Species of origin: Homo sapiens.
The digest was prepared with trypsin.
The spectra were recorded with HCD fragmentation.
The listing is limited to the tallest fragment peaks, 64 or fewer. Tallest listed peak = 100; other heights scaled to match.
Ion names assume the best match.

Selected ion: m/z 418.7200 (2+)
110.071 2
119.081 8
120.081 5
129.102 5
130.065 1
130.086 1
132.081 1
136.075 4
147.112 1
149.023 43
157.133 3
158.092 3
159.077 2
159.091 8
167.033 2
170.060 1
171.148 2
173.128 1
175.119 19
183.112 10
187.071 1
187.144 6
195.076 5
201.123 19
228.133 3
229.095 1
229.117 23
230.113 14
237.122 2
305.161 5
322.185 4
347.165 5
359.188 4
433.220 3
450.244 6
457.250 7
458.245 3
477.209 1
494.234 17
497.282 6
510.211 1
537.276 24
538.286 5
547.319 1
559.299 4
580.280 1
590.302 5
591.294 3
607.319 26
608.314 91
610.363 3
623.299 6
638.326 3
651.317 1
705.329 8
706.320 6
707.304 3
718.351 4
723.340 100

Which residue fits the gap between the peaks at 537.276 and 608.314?
A gap of 71.038 fits alanine (A), residue mass 71.037.

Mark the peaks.
y1 +R at 175.119; y2 +F at 322.185; y3 +Q at 450.244; y4 +S at 537.276; y5 +A at 608.314; y6 +D at 723.340; b2 +ID at 229.117; y1-NH3 at 158.092; y2-NH3 at 305.161; y3-NH3 at 433.220; y5-H2O at 590.302; y6-H2O at 705.329; y6-NH3 at 706.320; a2 at 201.123; internal AS at 159.077; internal DA at 187.071; immonium F at 120.081

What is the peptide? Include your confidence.
IDASQFR
P(correct): 90%